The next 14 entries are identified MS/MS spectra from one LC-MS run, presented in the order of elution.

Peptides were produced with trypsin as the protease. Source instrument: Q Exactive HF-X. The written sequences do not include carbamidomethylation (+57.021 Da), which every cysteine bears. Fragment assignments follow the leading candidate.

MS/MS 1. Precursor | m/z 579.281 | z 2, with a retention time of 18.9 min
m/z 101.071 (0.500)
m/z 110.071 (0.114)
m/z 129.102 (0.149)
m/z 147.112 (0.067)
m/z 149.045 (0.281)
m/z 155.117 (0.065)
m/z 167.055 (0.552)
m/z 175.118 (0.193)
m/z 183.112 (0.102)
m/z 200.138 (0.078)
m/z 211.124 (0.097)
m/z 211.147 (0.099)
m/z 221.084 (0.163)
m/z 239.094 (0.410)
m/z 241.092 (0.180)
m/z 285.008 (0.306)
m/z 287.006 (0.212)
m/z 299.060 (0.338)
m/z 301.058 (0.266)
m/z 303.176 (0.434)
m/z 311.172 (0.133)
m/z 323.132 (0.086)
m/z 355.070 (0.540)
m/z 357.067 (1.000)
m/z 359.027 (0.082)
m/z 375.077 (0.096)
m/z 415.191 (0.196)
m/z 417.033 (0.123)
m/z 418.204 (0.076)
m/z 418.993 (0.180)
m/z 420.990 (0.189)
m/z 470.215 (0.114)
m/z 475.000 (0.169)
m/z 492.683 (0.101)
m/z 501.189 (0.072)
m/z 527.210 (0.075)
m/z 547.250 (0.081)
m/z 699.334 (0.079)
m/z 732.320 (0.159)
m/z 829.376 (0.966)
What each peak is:
175.12: y1 +R
303.18: y2 +Q
418.20: y3 +D
547.25: y4 +E
732.32: y7 +GGA
829.38: y8 +P
415.19: y8^2
470.22: y9-H2O^2
183.11: b2-H2O
311.17: b3-H2O
527.21: int PGGAED
101.07: imm. Q
Candidates: {"LSQPGGAEDQR": 0.99}

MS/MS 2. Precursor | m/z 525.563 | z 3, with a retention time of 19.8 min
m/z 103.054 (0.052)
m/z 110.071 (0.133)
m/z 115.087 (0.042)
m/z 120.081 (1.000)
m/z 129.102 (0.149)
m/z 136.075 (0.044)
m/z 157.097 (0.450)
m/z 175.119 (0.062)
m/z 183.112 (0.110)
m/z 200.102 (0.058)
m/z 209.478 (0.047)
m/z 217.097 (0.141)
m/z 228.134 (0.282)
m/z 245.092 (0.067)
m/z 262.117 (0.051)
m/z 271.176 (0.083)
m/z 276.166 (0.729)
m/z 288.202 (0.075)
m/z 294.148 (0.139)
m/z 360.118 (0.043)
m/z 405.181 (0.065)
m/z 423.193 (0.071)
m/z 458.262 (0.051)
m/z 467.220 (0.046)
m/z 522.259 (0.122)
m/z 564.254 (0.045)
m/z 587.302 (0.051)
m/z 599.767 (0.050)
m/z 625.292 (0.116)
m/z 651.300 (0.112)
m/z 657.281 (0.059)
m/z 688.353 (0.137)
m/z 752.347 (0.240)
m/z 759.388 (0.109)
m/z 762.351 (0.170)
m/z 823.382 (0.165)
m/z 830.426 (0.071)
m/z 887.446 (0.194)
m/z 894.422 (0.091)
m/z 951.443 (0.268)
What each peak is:
175.12: y1 +R
276.17: y2 +T
625.29: y5 +SFD
762.35: y6 +H
564.25: y10^2
599.77: y11^2 +A
657.28: y12^2 +D
262.12: b2 +FN
245.09: b2-NH3
360.12: b3-NH3
110.07: imm. H
120.08: imm. F
Candidates: {"FNDANGGHHSFDTR": 0.99}
Probable second peptide in the scan: VGAATEVEM(ox)K (2+), giving b2 157.10, b3 228.13, y2 294.15, y3 423.19, y4 522.26, y5 651.30, y6 752.35, y7 823.38, y8 894.42, y9 951.44

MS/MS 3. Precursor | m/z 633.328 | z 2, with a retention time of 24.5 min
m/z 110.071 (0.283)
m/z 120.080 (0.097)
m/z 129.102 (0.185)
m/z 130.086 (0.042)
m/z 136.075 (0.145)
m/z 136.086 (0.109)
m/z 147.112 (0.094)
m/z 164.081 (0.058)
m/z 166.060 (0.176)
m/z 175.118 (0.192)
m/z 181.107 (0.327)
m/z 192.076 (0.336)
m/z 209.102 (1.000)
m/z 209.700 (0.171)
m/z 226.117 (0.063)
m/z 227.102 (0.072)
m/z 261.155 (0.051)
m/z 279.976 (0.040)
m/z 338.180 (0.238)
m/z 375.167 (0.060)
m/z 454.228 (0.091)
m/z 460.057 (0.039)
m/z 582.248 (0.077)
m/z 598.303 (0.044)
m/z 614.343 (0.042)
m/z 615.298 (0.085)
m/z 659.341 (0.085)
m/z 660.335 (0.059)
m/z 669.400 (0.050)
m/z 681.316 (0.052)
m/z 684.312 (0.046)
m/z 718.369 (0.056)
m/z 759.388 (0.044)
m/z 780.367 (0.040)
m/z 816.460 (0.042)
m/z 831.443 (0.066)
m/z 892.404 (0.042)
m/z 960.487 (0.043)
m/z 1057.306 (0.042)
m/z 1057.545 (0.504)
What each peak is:
147.11: y1 +K
261.16: y2 +N
718.37: y6
831.44: y7 +L
960.49: y8 +E
1057.55: y9 +P
209.10: b2 +AH
892.40: b8
129.10: y1-H2O
130.09: y1-NH3
181.11: a2
227.10: int PE
454.23: int PELN
684.31: int PELNTE
110.07: imm. H
Candidates: {"AHPELNTELNK": 0.99}

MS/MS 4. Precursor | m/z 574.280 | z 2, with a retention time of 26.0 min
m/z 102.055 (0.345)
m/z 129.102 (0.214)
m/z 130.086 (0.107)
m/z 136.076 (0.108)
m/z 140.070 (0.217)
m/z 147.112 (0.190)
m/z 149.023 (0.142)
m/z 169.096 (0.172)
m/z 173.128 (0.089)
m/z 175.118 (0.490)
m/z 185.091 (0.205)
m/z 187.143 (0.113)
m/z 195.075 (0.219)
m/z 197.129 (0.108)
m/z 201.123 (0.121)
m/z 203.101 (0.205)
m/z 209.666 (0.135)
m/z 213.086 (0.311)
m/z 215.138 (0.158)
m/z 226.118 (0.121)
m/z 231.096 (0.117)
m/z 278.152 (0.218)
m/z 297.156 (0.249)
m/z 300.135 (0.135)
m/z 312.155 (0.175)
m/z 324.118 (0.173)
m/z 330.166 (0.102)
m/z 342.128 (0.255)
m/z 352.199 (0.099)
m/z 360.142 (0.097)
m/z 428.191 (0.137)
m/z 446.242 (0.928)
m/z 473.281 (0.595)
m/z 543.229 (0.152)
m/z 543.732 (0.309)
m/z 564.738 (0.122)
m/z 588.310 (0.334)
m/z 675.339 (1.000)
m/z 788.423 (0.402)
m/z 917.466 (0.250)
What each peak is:
175.12: y1 +R
473.28: y4 +AQV
588.31: y5 +D
675.34: y6 +S
788.42: y7 +L
917.47: y8 +E
231.10: b2 +ET
360.14: b3 +E
213.09: b2-H2O
342.13: b3-H2O
102.06: a1
203.10: a2
173.13: int LS-CO
201.12: int LS
312.16: int ELS-H2O
330.17: int ELS
Candidates: {"ETELSDAQVR": 0.90}

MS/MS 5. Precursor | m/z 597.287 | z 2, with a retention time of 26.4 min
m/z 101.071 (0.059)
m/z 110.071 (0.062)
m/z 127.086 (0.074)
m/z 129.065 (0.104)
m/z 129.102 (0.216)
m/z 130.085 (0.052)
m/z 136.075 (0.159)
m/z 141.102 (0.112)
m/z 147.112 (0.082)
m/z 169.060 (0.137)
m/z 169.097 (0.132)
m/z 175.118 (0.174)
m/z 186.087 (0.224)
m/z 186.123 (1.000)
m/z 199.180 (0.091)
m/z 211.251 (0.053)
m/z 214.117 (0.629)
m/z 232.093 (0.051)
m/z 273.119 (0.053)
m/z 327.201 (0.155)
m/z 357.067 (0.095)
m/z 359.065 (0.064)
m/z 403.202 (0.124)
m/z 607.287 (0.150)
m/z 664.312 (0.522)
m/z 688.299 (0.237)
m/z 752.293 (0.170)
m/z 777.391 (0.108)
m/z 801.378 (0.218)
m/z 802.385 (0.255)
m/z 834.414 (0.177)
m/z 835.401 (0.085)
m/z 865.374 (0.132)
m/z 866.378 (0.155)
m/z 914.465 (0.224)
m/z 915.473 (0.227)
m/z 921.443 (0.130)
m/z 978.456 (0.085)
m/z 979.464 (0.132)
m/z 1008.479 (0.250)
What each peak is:
175.12: y1 +R
607.29: y7
664.31: y8 +G
777.39: y9 +L
834.41: y10 +G
921.44: y11 +S
1008.48: y12 +S
186.09: b2 +GQ
273.12: b3 +S
169.06: b2-NH3
232.09: int SSG
101.07: imm. Q
Candidates: {"GQSSGLGGGGGGFR": 0.99}

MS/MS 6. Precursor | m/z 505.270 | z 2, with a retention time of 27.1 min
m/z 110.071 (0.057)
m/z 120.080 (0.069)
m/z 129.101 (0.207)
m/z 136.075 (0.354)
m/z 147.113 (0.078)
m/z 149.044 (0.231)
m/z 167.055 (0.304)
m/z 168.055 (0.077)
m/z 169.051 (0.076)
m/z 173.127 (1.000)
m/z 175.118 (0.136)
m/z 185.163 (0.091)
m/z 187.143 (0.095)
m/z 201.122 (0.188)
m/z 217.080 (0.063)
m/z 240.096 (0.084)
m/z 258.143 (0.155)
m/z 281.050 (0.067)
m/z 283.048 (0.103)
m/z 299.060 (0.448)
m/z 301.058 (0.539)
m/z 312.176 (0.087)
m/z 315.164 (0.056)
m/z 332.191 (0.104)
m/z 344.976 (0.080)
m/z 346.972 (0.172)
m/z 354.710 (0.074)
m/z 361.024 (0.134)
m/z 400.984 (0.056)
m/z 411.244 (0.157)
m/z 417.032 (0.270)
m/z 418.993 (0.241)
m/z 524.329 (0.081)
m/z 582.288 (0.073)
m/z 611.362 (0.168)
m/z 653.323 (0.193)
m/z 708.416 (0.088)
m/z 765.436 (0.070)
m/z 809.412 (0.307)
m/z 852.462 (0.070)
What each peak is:
147.11: y1 +K
332.19: y3 +NA
582.29: y5 +SY
653.32: y6 +A
809.41: y8 +GV
201.12: b2 +SI
258.14: b3 +G
129.10: y1-H2O
315.16: y3-NH3
173.13: a2
136.08: imm. Y
Candidates: {"SIGVASYNAK": 0.99}

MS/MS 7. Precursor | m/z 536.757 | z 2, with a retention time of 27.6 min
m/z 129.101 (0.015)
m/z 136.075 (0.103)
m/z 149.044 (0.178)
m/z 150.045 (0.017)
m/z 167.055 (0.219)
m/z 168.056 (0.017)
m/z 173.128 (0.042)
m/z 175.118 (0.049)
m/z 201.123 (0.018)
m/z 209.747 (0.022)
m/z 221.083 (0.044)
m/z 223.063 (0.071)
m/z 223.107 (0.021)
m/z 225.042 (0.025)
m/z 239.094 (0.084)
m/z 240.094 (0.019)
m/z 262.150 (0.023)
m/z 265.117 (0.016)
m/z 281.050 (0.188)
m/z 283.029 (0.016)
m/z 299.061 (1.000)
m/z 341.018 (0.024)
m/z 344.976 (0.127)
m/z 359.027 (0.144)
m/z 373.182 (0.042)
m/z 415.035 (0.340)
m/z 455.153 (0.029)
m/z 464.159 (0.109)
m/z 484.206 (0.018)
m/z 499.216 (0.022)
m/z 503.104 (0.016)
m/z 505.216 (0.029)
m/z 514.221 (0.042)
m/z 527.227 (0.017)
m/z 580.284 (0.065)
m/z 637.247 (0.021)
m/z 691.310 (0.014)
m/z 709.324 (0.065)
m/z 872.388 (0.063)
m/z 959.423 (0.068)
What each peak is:
175.12: y1 +R
580.28: y4 +NYQ
709.32: y5 +E
872.39: y6 +Y
959.42: y7 +S
201.12: b2 +LS
691.31: y5-H2O
173.13: a2
136.08: imm. Y
Candidates: {"LSYENYQR": 0.90}

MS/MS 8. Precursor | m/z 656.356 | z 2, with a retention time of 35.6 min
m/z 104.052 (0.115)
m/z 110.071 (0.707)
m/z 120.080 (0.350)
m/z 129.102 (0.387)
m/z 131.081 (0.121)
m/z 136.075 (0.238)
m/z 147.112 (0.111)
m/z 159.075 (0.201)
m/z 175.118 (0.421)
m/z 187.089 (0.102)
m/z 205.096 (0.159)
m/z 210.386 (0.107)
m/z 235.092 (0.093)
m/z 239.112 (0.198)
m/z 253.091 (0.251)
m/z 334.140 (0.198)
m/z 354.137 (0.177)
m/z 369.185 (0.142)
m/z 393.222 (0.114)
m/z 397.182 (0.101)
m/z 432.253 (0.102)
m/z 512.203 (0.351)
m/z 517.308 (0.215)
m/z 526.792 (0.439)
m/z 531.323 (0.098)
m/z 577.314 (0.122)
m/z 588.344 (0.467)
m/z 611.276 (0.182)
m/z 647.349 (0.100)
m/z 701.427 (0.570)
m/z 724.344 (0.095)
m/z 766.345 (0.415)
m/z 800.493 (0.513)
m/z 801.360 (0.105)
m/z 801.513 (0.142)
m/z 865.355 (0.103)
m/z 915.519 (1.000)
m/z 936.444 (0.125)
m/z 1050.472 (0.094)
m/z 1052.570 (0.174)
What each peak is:
175.12: y1 +R
517.31: y5
588.34: y6 +A
701.43: y7 +L
800.49: y8 +V
915.52: y9 +D
1052.57: y10 +H
526.79: y10^2
577.31: y11^2 +T
159.08: b2 +SA
397.18: b4 +TH
512.20: b5 +D
611.28: b6 +V
131.08: a2
369.19: a4
647.35: prec-H2O^2
239.11: int TH
253.09: int HD
354.14: int THD
110.07: imm. H
Candidates: {"SATHDVLAGLTAR": 0.99}

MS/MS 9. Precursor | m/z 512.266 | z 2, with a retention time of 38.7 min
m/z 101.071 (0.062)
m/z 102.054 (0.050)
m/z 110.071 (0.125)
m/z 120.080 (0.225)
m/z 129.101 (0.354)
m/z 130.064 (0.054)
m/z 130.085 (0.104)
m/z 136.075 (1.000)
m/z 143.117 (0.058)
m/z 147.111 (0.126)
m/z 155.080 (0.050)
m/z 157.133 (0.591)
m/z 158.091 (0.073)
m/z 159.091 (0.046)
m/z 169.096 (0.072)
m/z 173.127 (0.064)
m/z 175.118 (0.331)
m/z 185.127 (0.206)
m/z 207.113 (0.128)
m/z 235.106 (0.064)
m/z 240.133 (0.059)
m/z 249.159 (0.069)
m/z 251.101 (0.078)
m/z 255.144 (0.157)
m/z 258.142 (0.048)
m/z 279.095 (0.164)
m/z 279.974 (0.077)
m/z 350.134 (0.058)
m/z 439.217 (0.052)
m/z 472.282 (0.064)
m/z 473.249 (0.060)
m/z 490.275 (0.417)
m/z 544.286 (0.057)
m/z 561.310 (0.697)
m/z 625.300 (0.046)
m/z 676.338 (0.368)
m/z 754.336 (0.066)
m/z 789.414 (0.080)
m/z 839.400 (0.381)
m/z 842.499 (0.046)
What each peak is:
175.12: y1 +R
490.28: y4 +PAF
561.31: y5 +A
676.34: y6 +D
839.40: y7 +Y
185.13: b2 +AL
158.09: y1-NH3
473.25: y4-NH3
544.29: y5-NH3
157.13: a2
169.10: int AP
240.13: int APA
251.10: int YD-CO
279.10: int YD
350.13: int YDA
120.08: imm. F
136.08: imm. Y
Candidates: {"ALYDAPAFR": 0.99}

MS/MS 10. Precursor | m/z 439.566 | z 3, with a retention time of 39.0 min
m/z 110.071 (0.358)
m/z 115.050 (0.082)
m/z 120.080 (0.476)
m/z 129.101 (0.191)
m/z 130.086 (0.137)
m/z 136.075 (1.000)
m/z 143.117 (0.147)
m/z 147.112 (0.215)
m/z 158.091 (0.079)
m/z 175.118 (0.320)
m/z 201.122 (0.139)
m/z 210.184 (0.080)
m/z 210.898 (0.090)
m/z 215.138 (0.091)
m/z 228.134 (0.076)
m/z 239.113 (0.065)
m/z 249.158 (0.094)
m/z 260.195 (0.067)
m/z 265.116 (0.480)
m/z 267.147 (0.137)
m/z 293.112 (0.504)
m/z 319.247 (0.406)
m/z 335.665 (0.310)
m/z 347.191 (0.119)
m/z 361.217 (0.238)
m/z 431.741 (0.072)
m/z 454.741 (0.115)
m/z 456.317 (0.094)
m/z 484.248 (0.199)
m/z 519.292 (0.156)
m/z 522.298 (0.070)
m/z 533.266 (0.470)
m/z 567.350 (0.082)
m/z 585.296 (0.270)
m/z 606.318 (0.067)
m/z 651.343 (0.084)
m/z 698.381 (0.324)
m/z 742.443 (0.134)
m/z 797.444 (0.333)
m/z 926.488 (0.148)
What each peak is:
147.11: y1 +K
347.19: y3 +AE
484.25: y4 +H
585.30: y5 +T
698.38: y6 +L
797.44: y7 +V
926.49: y8 +E
115.05: b2 +GG
228.13: b3 +I
129.10: y1-H2O
130.09: y1-NH3
454.74: y8-H2O^2
110.07: imm. H
136.08: imm. Y
Candidates: {"GGIYEVLTHAEK": 0.99}

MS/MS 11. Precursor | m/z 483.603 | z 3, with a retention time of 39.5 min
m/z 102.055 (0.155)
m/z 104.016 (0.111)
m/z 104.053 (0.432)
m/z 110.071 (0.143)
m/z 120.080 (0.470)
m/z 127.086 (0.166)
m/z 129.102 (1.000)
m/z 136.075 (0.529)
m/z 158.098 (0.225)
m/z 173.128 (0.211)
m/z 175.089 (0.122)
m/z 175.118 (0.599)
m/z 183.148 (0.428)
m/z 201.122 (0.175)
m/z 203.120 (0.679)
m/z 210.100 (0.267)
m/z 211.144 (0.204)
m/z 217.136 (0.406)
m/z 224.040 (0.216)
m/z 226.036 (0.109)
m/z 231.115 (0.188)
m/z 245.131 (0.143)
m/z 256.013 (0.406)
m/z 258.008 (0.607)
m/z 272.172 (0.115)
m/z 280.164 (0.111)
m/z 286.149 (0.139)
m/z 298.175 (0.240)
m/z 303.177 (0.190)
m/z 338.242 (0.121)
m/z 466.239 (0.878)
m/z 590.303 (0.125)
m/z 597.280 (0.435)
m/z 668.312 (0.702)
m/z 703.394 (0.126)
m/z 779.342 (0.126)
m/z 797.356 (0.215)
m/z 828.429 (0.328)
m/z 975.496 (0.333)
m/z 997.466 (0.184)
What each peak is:
175.12: y1 +R
303.18: y2 +Q
466.24: y3 +Y
597.28: y4 +M
668.31: y5 +A
797.36: y6 +E
997.47: y8 +SL
286.15: y2-NH3
779.34: y6-H2O
280.16: int PIS-H2O
298.18: int PIS
102.06: imm. E
104.05: imm. M
136.08: imm. Y
Candidates: {"IKPISLEAMYQR": 0.98}

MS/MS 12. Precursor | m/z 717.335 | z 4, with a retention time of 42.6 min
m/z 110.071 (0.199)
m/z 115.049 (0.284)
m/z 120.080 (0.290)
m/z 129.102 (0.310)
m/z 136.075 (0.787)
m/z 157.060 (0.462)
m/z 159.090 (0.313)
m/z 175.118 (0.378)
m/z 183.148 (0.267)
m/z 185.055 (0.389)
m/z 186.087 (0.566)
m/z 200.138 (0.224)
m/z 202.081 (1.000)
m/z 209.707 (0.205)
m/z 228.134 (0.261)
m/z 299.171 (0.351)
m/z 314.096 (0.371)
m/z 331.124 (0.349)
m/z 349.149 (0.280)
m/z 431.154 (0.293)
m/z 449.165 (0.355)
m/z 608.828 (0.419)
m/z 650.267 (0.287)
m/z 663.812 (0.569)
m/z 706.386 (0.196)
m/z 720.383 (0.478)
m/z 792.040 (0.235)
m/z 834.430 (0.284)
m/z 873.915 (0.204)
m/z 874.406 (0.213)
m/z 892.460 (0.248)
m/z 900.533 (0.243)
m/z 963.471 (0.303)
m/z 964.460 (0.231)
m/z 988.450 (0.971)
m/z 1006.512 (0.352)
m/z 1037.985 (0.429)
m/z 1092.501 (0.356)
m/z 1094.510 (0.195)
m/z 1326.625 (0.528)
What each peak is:
175.12: y1 +R
720.38: y6
834.43: y7 +N
963.47: y8 +E
1092.50: y9 +E
1326.63: y11 +PH
663.81: y11^2
873.92: y14^2 +KYE
988.45: y17^2 +GGD
1037.99: y18^2 +V
202.08: b2 +SN
331.12: b3 +E
185.06: b2-NH3
314.10: b3-NH3
115.05: int GG
186.09: int AN
200.14: int NL-CO
228.13: int NL
299.17: int ANL
349.15: int YAN
110.07: imm. H
120.08: imm. F
136.08: imm. Y
Candidates: {"SNEYANLVGGDKYEPHEENPMLGFR": 0.99}

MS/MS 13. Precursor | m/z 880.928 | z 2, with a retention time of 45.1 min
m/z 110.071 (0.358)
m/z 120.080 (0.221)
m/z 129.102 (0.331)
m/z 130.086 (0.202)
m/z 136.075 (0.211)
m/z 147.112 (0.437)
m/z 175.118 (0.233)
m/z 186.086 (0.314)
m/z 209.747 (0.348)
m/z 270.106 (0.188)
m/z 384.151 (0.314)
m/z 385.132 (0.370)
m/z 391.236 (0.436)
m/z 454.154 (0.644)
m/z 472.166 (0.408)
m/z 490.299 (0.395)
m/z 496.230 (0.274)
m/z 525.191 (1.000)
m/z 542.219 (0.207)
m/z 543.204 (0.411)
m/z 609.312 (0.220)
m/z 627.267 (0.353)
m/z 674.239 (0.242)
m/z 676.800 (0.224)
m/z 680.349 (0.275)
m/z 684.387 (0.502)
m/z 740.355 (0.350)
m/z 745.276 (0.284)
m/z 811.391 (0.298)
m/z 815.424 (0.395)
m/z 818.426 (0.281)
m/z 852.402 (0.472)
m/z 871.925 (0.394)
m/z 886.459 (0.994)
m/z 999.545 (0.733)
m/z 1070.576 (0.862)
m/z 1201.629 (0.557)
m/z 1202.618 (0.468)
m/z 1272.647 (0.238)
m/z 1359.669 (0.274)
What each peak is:
147.11: y1 +K
391.24: y3 +ML
490.30: y4 +V
684.39: y6 +GH
815.42: y7 +M
886.46: y8 +A
999.55: y9 +L
1070.58: y10 +A
1201.63: y11 +M
1272.65: y12 +A
1359.67: y13 +S
680.35: y13^2
186.09: b2 +QG
129.10: y1-H2O
130.09: y1-NH3
270.11: b3-NH3
384.15: b4-H2O
385.13: b4-NH3
472.17: b5-NH3
542.22: b6-H2O
543.20: b6-NH3
674.24: b7-NH3
745.28: b8-NH3
627.27: b13-H2O^2
676.80: b14-H2O^2
871.93: prec-H2O^2
110.07: imm. H
Candidates: {"QGTDSAMALAMGHVMLK": 0.99}

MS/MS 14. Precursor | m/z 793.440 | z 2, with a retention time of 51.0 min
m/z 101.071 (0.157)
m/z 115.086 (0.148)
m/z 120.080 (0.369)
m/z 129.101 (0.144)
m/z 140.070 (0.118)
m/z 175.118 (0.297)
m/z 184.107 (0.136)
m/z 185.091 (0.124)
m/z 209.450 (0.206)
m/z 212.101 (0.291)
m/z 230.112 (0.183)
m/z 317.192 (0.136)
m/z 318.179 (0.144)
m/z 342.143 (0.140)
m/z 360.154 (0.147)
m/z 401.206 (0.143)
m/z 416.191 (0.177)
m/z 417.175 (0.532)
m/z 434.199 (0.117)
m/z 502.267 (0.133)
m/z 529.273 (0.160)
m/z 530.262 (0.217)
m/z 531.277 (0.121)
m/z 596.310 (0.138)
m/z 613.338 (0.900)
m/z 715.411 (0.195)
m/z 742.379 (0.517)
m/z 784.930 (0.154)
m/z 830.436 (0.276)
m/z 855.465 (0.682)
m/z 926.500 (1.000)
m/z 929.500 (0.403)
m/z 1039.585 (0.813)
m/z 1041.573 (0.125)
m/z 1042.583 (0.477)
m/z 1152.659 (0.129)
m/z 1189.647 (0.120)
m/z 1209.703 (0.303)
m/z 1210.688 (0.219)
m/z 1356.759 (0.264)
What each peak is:
175.12: y1 +R
613.34: y5
742.38: y6 +E
855.47: y7 +I
926.50: y8 +A
1039.59: y9 +L
1152.66: y10 +L
1356.76: y12 +FG
230.11: b2 +QT
434.20: b4 +FG
596.31: y5-NH3
212.10: b2-H2O
360.15: b3-NH3
416.19: b4-H2O
417.18: b4-NH3
529.27: b5-H2O
530.26: b5-NH3
101.07: a1
318.18: int FGL
120.08: imm. F
Candidates: {"QTFGLLAIEPNNLR": 0.99}